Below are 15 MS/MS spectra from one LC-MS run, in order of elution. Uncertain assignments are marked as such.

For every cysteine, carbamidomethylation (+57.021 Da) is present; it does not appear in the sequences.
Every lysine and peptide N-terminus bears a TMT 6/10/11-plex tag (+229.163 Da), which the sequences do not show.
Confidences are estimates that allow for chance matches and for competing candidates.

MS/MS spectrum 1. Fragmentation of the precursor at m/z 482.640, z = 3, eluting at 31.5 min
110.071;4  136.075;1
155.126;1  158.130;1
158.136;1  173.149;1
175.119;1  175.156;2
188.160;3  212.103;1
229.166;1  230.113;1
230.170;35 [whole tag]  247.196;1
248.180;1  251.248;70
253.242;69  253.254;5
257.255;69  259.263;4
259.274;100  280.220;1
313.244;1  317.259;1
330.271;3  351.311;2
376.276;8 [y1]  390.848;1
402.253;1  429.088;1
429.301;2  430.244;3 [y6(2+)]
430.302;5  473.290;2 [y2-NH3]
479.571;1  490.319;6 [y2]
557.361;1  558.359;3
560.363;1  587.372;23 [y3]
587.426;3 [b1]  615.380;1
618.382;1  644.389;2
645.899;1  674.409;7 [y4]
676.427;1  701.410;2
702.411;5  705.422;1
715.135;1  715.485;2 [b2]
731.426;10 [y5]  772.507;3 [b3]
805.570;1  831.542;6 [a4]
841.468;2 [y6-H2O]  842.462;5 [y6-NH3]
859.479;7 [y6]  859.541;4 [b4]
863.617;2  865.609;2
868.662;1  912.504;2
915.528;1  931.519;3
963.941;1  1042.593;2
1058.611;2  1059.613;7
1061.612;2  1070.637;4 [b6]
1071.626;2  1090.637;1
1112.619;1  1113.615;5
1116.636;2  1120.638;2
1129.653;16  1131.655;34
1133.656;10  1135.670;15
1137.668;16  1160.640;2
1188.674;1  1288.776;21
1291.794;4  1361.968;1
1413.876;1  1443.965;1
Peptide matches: {"KQGSPNK": "strong, 90%"}
Modifications: only the fixed ones
Elemental formula: C55[13C]12H115N14[15N]3O17
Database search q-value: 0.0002
Precursor neutral mass: 1444.898 Da

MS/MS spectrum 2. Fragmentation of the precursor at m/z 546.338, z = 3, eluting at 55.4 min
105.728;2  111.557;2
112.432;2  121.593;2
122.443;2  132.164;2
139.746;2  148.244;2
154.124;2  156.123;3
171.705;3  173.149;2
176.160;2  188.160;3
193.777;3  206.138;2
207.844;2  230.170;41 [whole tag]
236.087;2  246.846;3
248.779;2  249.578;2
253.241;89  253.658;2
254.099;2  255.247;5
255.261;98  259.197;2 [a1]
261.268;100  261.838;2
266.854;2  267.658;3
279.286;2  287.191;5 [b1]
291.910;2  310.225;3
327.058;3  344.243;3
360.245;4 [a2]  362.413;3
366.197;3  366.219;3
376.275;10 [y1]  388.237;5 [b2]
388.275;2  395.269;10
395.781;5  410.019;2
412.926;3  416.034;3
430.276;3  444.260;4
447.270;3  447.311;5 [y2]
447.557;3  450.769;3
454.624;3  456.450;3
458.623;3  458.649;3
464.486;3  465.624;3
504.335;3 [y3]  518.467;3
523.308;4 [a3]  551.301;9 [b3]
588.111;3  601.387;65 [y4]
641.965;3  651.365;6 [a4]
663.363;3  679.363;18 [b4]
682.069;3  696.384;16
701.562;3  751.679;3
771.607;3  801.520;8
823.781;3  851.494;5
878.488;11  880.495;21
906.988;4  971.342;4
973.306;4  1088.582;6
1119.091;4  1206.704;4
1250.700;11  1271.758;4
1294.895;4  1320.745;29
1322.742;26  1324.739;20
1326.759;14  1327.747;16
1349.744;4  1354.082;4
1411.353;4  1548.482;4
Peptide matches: {"GTYQKPGAK": "strong, 90%"}
Modifications: only the fixed ones
Elemental formula: C66[13C]12H128N15[15N]3O19
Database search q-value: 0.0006
Precursor neutral mass: 1635.992 Da

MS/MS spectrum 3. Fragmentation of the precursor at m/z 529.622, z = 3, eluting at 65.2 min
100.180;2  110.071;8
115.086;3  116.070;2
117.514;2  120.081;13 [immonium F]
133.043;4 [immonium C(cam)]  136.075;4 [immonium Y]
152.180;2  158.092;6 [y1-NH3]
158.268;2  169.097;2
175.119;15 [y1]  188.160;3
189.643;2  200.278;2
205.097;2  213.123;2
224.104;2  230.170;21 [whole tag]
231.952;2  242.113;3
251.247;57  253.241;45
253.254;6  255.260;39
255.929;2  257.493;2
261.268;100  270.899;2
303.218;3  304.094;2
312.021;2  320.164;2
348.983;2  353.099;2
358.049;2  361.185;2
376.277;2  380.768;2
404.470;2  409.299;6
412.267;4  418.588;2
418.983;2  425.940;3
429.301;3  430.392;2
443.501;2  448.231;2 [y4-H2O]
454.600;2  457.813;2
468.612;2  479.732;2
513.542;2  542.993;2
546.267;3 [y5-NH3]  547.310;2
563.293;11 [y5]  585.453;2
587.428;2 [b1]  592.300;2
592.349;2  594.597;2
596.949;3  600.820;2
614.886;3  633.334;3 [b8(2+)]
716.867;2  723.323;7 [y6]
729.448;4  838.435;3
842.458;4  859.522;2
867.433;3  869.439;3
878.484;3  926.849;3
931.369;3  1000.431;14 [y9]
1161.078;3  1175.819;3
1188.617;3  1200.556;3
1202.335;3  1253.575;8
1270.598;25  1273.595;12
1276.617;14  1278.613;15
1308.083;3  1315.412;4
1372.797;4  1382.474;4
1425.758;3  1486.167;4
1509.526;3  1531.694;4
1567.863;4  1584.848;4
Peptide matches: {"KGGYCPSGFR": "strong, 90%"}
Modifications: only the fixed ones
Elemental formula: C65[13C]8H113N17[15N]2O18S
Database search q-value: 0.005
Precursor neutral mass: 1585.844 Da

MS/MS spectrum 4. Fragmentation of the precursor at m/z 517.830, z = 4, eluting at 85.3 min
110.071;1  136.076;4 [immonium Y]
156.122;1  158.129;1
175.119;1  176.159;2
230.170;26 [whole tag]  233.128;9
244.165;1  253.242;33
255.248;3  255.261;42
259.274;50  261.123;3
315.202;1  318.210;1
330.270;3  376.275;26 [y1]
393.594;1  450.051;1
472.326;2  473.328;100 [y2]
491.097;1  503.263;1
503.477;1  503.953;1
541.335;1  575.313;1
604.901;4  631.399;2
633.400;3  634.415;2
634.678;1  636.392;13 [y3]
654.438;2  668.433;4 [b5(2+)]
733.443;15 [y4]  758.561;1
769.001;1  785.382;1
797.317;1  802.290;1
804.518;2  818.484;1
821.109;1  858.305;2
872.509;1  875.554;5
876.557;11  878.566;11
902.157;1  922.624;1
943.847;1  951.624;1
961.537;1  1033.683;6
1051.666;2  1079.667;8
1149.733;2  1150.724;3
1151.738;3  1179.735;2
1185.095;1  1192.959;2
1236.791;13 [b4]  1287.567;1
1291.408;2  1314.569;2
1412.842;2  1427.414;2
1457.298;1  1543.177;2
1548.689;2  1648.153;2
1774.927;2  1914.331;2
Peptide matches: {"KKYEVPYPK": "very strong, 99%"}
Modifications: only the fixed ones
Elemental formula: C88[13C]16H166N16[15N]4O22
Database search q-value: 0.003
Precursor neutral mass: 2067.291 Da

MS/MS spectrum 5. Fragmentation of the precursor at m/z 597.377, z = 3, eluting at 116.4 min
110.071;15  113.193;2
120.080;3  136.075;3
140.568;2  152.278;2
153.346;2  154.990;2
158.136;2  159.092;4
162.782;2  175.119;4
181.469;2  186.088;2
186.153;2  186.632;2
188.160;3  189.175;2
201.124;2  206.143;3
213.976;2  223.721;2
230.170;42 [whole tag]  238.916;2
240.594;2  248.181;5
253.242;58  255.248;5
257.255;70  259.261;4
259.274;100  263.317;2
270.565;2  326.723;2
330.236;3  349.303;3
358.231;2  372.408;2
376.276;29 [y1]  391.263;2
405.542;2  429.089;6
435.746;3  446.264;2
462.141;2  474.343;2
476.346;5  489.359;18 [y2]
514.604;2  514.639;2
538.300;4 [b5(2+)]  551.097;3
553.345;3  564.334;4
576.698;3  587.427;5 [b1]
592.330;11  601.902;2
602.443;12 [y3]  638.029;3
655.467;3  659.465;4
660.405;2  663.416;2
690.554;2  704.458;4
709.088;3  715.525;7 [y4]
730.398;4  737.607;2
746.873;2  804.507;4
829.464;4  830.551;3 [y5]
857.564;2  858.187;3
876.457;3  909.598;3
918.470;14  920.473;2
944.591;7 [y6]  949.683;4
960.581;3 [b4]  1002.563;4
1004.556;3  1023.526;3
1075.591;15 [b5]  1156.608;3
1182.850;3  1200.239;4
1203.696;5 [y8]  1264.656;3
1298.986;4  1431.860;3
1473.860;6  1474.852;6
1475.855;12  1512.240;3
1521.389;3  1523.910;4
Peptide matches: {"KCVNDLLLK": "very strong, 99%"}
Modifications: only the fixed ones
Elemental formula: C72[13C]12H147N16[15N]3O20S
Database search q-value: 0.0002
Precursor neutral mass: 1789.109 Da

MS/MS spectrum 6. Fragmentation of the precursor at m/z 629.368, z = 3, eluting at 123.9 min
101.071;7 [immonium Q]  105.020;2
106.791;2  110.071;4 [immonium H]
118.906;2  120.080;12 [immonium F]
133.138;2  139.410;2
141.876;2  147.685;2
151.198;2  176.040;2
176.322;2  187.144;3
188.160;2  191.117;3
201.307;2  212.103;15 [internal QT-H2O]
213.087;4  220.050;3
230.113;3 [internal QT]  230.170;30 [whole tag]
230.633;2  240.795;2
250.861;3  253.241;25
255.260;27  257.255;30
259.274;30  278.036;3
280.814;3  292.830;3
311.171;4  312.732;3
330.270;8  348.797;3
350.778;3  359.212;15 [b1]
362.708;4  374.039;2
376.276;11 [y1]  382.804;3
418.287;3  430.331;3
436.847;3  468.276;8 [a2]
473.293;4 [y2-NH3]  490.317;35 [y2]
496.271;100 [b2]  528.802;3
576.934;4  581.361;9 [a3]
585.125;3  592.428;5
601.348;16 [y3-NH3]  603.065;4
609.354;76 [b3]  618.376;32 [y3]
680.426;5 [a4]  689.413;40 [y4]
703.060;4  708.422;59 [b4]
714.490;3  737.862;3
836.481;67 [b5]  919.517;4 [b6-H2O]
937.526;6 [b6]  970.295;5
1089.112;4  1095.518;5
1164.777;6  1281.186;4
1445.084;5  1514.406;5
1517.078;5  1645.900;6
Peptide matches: {"EHLVQTLFAQNK": "very strong, 99%"}
Modifications: only the fixed ones
Elemental formula: C80[13C]8H142N20[15N]2O23
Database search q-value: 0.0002
Precursor neutral mass: 1885.082 Da

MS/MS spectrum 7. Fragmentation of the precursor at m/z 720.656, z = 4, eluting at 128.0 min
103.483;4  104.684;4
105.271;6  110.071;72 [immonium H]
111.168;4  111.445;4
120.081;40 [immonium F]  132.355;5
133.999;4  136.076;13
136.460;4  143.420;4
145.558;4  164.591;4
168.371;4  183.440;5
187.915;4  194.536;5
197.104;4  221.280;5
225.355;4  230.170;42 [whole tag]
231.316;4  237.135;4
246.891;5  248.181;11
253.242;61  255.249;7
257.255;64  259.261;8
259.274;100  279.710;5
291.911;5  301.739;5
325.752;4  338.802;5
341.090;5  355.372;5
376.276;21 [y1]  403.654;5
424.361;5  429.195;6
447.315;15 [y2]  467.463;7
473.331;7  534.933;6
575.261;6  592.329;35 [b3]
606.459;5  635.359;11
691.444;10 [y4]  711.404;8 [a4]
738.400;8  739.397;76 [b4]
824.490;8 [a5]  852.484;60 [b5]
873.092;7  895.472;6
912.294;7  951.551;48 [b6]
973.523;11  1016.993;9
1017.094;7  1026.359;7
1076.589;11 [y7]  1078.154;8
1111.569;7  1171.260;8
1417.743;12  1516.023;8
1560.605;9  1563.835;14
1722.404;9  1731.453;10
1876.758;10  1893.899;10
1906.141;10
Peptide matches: {"SQFFIVHAGTEKEQQMIAK": "strong, 90%"}
Modifications: only the fixed ones
Elemental formula: C122[13C]12H214N29[15N]3O35S
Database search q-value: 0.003
Precursor neutral mass: 2878.595 Da

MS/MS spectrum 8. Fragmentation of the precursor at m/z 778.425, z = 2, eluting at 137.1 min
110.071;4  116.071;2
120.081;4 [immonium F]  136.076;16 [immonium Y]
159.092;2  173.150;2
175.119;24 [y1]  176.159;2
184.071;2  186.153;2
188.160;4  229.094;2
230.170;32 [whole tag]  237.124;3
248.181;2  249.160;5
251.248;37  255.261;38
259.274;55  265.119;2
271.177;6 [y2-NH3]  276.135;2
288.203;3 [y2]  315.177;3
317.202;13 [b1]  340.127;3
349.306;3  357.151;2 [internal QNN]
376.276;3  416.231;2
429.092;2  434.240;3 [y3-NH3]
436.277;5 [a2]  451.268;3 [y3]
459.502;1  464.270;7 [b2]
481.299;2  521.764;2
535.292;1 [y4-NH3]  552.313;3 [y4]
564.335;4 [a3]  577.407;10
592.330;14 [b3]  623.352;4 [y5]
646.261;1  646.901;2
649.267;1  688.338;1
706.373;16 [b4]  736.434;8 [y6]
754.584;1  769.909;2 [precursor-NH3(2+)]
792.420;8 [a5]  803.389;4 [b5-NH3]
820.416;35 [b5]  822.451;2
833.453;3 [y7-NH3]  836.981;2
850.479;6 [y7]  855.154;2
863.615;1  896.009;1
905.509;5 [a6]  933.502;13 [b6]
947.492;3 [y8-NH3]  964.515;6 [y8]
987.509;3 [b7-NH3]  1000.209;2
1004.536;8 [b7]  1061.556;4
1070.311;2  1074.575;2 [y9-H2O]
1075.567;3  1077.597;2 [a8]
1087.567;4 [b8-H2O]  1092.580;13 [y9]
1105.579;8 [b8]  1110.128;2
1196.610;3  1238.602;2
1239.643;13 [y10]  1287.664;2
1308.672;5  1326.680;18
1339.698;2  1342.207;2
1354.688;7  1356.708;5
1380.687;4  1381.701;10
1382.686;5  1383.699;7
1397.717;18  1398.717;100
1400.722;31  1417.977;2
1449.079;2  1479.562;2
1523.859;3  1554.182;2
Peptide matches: {"SFQNNLATYLR": "very strong, 99%"}
Modifications: only the fixed ones
Elemental formula: C67[13C]4H111N18[15N]O20
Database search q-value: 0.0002
Precursor neutral mass: 1554.835 Da

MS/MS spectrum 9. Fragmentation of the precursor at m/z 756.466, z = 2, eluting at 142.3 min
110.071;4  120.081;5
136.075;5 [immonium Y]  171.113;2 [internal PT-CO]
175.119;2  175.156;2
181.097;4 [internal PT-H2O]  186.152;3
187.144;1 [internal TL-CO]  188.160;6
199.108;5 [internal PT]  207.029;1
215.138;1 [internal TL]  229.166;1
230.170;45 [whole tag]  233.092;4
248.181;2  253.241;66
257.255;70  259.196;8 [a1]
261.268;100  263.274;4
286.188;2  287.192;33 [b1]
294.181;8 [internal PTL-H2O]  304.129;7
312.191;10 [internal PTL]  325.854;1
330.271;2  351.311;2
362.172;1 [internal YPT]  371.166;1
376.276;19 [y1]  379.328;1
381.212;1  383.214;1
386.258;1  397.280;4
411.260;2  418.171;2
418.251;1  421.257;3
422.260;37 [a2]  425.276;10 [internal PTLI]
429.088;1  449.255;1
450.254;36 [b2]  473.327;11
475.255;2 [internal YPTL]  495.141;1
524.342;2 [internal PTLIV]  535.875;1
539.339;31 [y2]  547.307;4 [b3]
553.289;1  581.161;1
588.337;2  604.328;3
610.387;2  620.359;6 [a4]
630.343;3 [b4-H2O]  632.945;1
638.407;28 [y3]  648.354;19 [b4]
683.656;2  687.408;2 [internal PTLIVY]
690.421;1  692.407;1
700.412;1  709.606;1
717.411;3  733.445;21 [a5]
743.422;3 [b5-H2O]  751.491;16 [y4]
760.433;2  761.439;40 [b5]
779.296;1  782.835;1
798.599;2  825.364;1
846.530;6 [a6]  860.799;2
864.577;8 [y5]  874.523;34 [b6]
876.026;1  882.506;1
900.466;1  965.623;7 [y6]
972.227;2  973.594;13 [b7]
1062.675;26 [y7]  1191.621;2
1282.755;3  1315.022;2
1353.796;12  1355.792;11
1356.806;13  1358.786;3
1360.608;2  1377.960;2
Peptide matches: {"GYPTLIVYK": "very strong, 99%"}
Modifications: only the fixed ones
Elemental formula: C68[13C]8H120N12[15N]2O17
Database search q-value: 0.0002
Precursor neutral mass: 1510.917 Da

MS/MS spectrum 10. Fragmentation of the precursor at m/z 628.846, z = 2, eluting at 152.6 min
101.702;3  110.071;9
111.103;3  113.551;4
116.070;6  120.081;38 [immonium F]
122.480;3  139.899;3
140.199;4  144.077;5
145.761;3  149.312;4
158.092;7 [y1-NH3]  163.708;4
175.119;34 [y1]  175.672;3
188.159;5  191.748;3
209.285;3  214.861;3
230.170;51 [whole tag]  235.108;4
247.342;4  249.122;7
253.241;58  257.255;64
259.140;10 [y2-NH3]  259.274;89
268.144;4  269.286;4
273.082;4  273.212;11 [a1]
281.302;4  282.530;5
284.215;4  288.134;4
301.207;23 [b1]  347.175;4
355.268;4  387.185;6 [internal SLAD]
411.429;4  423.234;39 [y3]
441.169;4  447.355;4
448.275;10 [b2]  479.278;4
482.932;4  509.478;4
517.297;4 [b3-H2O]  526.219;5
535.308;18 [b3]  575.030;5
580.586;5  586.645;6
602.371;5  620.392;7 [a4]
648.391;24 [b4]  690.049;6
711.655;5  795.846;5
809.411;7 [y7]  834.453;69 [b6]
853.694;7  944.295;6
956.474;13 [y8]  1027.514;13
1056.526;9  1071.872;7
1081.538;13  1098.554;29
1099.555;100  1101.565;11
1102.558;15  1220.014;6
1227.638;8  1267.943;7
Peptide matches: {"AFSLADFTR": "very strong, 99%"}
Modifications: only the fixed ones
Elemental formula: C55[13C]4H90N13[15N]O16
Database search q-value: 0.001
Precursor neutral mass: 1255.677 Da

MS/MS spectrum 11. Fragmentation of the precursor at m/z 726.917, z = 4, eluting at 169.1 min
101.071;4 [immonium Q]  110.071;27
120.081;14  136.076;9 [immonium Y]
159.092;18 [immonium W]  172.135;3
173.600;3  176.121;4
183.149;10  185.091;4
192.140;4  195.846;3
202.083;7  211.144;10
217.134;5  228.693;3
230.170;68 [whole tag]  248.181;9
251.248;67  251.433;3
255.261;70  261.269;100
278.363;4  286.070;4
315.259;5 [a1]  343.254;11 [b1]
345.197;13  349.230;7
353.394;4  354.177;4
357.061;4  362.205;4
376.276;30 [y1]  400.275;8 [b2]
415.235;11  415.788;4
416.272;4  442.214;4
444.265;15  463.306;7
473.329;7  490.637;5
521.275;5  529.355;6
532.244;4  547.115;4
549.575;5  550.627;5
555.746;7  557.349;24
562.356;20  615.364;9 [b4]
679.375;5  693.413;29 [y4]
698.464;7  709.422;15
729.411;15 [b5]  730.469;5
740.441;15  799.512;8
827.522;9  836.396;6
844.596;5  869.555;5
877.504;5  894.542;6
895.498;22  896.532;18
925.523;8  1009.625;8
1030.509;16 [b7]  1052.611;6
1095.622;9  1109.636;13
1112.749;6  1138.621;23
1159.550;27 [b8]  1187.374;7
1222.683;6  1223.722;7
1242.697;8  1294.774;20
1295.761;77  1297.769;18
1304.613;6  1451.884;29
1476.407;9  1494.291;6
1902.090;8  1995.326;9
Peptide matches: {"LGSQNWDEILPSTALKPGYK": "strong, 90%"}
Modifications: only the fixed ones
Elemental formula: C125[13C]12H217N28[15N]3O37
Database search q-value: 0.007
Precursor neutral mass: 2903.639 Da

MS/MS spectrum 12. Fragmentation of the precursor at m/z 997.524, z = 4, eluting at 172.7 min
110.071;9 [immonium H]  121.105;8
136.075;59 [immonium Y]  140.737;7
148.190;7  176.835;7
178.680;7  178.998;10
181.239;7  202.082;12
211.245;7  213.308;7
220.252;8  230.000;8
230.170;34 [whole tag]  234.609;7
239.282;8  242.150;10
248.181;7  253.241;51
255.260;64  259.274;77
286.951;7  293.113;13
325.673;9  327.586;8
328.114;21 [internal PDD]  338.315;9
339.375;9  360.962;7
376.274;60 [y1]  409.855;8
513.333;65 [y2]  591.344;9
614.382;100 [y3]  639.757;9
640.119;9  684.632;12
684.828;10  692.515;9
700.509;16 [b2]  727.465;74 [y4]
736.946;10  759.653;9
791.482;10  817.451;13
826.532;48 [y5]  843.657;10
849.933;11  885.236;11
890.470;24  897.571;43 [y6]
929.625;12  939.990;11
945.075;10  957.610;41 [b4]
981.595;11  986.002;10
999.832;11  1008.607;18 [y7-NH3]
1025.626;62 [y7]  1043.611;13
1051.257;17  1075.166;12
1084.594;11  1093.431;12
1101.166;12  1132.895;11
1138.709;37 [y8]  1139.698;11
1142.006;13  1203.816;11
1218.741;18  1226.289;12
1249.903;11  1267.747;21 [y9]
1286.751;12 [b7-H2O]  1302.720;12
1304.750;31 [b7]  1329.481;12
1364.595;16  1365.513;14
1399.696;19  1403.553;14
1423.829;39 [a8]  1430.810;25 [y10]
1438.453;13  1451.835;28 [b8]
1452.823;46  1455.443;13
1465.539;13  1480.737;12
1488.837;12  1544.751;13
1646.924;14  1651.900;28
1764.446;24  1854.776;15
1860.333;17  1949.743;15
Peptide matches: {"LKQEPYSFPDDVGSNNSGYYELQAVLTHK": "very strong, 99%"}
Modifications: only the fixed ones
Elemental formula: C172[13C]12H279N40[15N]3O55
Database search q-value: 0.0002
Precursor neutral mass: 3986.067 Da

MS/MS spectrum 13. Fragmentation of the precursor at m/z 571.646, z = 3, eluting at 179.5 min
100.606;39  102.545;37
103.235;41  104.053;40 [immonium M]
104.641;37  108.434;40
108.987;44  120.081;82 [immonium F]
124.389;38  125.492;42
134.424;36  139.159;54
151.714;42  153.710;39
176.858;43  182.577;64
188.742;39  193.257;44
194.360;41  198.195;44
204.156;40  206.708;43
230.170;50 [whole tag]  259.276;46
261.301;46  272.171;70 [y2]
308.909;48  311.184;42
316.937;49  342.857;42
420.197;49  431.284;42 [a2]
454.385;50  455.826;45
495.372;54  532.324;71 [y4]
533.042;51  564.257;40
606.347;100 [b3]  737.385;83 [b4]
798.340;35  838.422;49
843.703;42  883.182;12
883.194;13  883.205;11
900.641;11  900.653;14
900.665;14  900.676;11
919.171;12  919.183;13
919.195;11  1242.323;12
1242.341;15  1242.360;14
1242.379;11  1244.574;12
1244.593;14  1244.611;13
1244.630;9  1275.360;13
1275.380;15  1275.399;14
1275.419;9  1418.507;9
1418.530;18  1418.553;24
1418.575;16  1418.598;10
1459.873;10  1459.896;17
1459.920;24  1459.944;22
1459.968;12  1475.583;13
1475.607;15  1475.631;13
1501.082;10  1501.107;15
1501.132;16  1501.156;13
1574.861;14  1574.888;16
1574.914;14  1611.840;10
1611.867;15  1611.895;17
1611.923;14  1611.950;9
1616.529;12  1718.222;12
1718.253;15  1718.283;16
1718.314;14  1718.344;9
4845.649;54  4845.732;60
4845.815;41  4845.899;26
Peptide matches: {"QTFMTTIEFLPR": "strong, 90%"}
Modifications: only the fixed ones
Elemental formula: C76[13C]4H126N17[15N]O21S
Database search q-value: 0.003
Precursor neutral mass: 1711.916 Da

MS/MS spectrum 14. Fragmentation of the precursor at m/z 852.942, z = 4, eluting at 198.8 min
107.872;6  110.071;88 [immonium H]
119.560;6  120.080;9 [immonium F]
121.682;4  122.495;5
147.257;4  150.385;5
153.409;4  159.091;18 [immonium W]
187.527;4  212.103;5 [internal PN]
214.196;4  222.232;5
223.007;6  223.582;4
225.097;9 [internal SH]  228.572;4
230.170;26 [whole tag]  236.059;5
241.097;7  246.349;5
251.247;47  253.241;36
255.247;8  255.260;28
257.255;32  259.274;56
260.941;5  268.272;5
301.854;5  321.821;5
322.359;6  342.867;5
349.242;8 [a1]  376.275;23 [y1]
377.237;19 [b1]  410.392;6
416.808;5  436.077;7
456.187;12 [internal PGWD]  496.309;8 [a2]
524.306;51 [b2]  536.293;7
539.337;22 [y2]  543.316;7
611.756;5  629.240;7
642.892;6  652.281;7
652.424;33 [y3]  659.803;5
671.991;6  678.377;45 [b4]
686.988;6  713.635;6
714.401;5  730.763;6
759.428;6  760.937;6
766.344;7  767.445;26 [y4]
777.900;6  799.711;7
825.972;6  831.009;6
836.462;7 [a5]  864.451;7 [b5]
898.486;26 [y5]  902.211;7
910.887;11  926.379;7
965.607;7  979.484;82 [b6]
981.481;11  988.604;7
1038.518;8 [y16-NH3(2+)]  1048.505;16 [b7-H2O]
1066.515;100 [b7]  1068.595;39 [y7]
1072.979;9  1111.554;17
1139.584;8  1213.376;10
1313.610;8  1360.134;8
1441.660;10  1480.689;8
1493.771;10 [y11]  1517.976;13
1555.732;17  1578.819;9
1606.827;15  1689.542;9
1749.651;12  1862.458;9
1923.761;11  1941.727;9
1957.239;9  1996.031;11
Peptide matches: {"FFPGWDSHLQSDIRPNVDGIMDLYK": "very strong, 99%"}
Modifications: only the fixed ones
Elemental formula: C151[13C]8H236N36[15N]2O43S
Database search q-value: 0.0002
Precursor neutral mass: 3407.739 Da

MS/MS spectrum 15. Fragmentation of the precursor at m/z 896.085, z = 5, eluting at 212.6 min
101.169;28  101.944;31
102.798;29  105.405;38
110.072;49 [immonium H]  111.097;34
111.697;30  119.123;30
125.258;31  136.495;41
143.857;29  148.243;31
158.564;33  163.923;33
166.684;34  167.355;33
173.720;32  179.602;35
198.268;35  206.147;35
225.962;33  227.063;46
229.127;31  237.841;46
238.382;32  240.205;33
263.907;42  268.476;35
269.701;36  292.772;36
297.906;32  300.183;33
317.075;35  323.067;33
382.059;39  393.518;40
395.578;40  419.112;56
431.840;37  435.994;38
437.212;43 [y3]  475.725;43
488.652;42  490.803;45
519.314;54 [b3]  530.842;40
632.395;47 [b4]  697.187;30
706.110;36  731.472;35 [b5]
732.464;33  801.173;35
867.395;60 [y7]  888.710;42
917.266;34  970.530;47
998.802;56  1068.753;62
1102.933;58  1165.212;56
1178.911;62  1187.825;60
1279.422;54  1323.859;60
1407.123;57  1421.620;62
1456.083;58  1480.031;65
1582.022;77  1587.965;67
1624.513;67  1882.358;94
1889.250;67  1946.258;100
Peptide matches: {"FAALVPQEEELDEHKVQITPPGFHVIILPFADDFR": "weak, 60%"}
Precursor neutral mass: 4475.389 Da

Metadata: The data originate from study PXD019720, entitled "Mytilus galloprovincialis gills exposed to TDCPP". Taxon: Mytilus galloprovincialis. The sample: run type: fraction series; material: gills; mixed conditions: control, solvent control (acetone) and TDCPP 10 µg/L at 7 and 28 days; extract: high pH reversed-phase peptide fraction; fraction: fraction 7. Enzyme: trypsin. MS/MS acquired on LTQ Orbitrap Elite.